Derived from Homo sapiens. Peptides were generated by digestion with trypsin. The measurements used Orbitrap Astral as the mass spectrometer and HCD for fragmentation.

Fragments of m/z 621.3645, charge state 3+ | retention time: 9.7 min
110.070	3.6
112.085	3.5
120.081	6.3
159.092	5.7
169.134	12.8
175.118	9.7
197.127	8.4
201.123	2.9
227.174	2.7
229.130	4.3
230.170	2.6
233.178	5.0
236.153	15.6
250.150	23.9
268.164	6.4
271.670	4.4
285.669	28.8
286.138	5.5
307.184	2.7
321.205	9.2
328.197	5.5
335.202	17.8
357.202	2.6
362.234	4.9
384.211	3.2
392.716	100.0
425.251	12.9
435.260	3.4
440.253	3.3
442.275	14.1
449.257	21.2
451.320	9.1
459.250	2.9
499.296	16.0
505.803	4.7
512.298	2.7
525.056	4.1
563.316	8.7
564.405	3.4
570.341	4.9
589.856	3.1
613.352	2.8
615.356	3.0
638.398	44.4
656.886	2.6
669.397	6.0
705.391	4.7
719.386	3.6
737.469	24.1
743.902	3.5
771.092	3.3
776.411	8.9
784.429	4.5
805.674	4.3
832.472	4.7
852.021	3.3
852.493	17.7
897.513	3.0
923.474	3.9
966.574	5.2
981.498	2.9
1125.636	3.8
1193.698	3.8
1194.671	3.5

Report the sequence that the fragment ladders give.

From precursor m/z 621.3645 and charge 3+, the neutral mass comes to 1861.072 Da.

The y ions, taken from the C-terminus, build up from water plus a proton (19.018):
y1 175.118: +156.100 = R
y? 442.275: +267.157 = unidentified residues
y? 638.398: +196.123 = a gap that could be P + V
y? 737.469: +99.071 = V
y? 852.493: +115.024 = D
y? 1193.698: +341.205 = unidentified residues
Subtracting the last y ion from MH+: 668.38 = unidentified residues

b ladder as read from the N-terminus, with a proton (1.007) as the base:
b1 362.234: +361.227 = G with the terminal +304.21
b2 499.296: +137.062 = H
b3 570.341: +71.045 = A
b4 669.397: +99.056 = V
b5 784.429: +115.032 = a mass that would fit D
b6 897.513: +113.084 = L/I
b8 1125.636: +228.123 = a gap that could be D + L/I, or E + V

Between the cleavages of b 897.513 and y 852.493, by the precursor mass: 113.08 = L/I

So far the sequence reads [+304.2071]-GHAV[115.032 Da]LLDV[196.123 Da][267.157 Da]R, with masses in place of the unread parts. I and L are not distinguished.

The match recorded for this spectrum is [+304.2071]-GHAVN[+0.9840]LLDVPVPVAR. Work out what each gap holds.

115.032: N[+0.9840], 115.027 by calculation
196.123: PV, 196.121 by calculation
267.157: PVA, 267.158 by calculation
The peptide's calculated mass is 1861.075 Da.

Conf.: 99%
Explained peaks:
m/z 392.716: b5(2+)
m/z 638.398: y6
m/z 285.669: b3(2+)
m/z 737.469: y7
m/z 250.150: b2(2+)
m/z 449.257: b6(2+)
m/z 335.202: b4(2+)
m/z 852.493: y8
m/z 499.296: b2
m/z 442.275: y4
m/z 425.251: y4-NH3
m/z 169.134: internal VP-CO
m/z 175.118: y1
m/z 563.316: b8(2+)
m/z 197.127: internal VP
m/z 268.164: internal PVA
m/z 669.397: b4
m/z 328.197: y3-NH3
m/z 286.138: internal AVN[+0.9840]
m/z 570.341: b3
m/z 362.234: b1
m/z 505.803: b7(2+)
m/z 784.429: b5
m/z 229.130: y2-NH3
m/z 1193.698: y11
m/z 1125.636: b8
m/z 110.070: immonium H
m/z 112.085: immonium R-NH3
m/z 440.253: b6-H2O(2+)
m/z 384.211: b5-NH3(2+)
m/z 897.513: b6
m/z 615.356: prec-H2O(3+)
m/z 227.174: internal LL